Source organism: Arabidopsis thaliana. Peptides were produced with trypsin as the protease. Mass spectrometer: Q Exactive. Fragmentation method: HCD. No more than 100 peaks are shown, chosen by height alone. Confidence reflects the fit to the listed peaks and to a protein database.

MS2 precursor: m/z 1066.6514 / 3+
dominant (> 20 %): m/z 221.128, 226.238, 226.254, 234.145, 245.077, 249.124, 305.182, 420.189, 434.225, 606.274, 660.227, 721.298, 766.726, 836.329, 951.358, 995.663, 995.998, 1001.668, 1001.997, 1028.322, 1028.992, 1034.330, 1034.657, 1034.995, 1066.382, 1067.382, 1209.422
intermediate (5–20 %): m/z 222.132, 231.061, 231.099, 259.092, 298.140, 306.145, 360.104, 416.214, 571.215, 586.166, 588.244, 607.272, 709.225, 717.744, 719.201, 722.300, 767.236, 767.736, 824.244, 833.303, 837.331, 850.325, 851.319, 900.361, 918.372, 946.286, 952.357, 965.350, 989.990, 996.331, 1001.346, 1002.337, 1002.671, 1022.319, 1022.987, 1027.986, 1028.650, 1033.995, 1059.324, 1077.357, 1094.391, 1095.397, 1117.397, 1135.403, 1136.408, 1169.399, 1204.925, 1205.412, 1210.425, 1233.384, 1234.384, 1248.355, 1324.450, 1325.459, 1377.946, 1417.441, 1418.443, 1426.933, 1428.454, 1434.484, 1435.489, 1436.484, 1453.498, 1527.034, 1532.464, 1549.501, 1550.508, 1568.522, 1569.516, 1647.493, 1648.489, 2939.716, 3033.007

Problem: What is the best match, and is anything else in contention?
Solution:
- TFGNGEDEDEDDEDDS(ph)DS(ph)DDDDGDEASK - confident

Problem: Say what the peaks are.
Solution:
234.145 y2
305.182 y3
434.225 y4
606.274 y6
721.298 y7
836.329 y8
951.358 y9
1233.384 y11
249.124 b2
306.145 b3
420.189 b4
850.325 b8
965.350 b9
1094.391 b10
1209.422 b11
1324.450 b12
1453.498 b13
1568.522 b14
416.214 y4-H2O
1135.403 y11-H3PO4
1417.441 y13-H3PO4
709.225 y13-H3PO4^2+
1532.464 y14-H3PO4
766.726 y14-H3PO4^2+
1647.493 y15-H3PO4
824.244 y15-H3PO4^2+
946.286 y17-H3PO4^2+
588.244 b6-H2O
833.303 b8-NH3
1077.357 b10-NH3
1435.489 b13-H2O
1550.508 b14-H2O
221.128 a2
1033.995 prec-H3PO4^3+
231.061 internal-DD
245.077 internal-ED
360.104 internal-DED
222.132 a2 iso1
607.272 y6 iso1
722.300 y7 iso1
837.331 y8 iso1
952.357 y9 iso1
1034.330 prec-H3PO4^3+ iso1
1034.657 prec-H3PO4^3+ iso2
1034.995 prec-H3PO4^3+ iso3
1095.397 b10 iso1
1136.408 y11-H3PO4 iso1
1210.425 b11 iso1
1234.384 y11 iso1
1325.459 b12 iso1
1418.443 y13-H3PO4 iso1
1436.484 b13-H2O iso1
1569.516 b14 iso1
1648.489 y15-H3PO4 iso1

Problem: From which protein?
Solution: Protein HEAT STRESS TOLERANT DWD 1 (HTD1, Q9ZUN8), residues 120 to 147 (shared; other genes: 2).

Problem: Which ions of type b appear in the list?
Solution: b2, b3, b4, b8, b9, b10, b11, b12, b13 and b14.

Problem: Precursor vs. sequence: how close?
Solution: With a calculated m/z of 1066.6510, the error comes to +0.4 ppm.

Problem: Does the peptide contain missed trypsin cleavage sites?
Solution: No, none.